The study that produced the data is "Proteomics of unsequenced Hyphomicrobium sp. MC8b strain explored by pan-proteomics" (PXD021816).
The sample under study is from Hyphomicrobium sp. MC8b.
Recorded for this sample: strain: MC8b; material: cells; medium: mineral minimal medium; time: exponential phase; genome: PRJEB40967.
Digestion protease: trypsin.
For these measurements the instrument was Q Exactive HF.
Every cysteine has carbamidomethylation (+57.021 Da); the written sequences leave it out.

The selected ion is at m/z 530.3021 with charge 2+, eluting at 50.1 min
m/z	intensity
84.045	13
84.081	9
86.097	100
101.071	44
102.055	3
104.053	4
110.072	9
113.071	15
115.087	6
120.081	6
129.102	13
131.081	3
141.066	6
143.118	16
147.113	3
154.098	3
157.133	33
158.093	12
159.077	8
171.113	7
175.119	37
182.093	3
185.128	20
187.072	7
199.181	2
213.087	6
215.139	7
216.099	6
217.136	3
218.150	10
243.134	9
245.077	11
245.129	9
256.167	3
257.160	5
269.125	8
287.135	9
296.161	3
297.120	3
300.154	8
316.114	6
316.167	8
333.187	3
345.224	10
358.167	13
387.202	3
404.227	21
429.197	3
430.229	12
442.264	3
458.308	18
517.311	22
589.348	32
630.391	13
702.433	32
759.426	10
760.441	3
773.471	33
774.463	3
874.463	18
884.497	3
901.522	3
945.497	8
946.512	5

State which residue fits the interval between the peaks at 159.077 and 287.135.
The residue matching the gap of 128.058 is glutamine (Q), residue mass 128.059.

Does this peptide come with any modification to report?
No modifications to list.

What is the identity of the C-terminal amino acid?
Residue: arginine (R).

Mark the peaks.
L/I immonium 86.10; Q immonium 101.07; y1 175.12; y7 773.47; int AL-CO 157.13; y6 702.43; y5 589.35; int AL 185.13; y4 458.31; int AV-CO 143.12; Q-NH3 immonium 84.05; y1-NH3 158.09; y3 345.22; b3 287.14; b3-H2O 269.13; b2 159.08; int ALM 316.17; int AV 171.11; int SQ 216.10; b2-H2O 141.07; y2-NH3 257.16; M immonium 104.05; y8 901.52; y8-NH3 884.50; a2 131.08

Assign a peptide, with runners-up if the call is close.
ASQALMLAVR (99%)

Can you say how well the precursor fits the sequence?
The calculated m/z is 530.3026, so the error is -0.9 ppm.

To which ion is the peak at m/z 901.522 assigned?
The ion observed at m/z 901.522 is y8. It represents the last 8 residues (QALMLAVR), charge 1+.

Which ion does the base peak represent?
The signal at m/z 86.097 corresponds to L/I immonium, namely the immonium ion of leucine or isoleucine.